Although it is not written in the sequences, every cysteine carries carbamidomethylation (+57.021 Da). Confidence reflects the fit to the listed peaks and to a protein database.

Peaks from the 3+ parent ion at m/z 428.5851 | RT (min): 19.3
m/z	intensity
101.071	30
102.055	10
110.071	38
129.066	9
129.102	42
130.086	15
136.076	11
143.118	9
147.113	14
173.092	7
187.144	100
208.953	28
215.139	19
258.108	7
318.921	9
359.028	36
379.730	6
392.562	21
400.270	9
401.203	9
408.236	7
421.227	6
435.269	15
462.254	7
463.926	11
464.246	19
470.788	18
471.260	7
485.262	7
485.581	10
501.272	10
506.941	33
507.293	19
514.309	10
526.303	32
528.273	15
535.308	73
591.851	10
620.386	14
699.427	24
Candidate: TIEAGIGKNPRK
P(correct): 99%
Chemical formula: C55H98N18O17
Theoretical neutral mass: 1282.7357 Da
Bonds covered: 8 of 11
Protein match: Rho GTPase-activating protein 5 (ARHGAP5, Q13017)
Position in protein: 1061-1072
Taxon: Homo sapiens
Order not fixed by the main ion series: G5-I6, G7-K8, P10-R11
Marked peaks: 101.071 int AG-28 | 102.055 immonium E | 129.066 int AG | 129.102 y_1-18 | 130.086 y_1-17 | 147.113 y_1 | 187.144 a_2 | 215.139 b_2 | 258.108 int EAG | 400.270 y_3 | 435.269 y_8^2 | 470.788 y_9^2 | 514.309 y_4 | 526.303 y_10-18^2 | 535.308 y_10^2 | 591.851 y_11^2 | 699.427 y_6

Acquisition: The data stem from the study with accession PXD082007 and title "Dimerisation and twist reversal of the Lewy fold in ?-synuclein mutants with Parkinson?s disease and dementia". Sample: Homo sapiens. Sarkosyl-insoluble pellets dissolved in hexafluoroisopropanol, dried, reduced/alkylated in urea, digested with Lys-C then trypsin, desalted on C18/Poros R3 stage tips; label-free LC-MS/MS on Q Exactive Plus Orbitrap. The enzyme used for digestion was trypsin. Precursor fragmentation: HCD.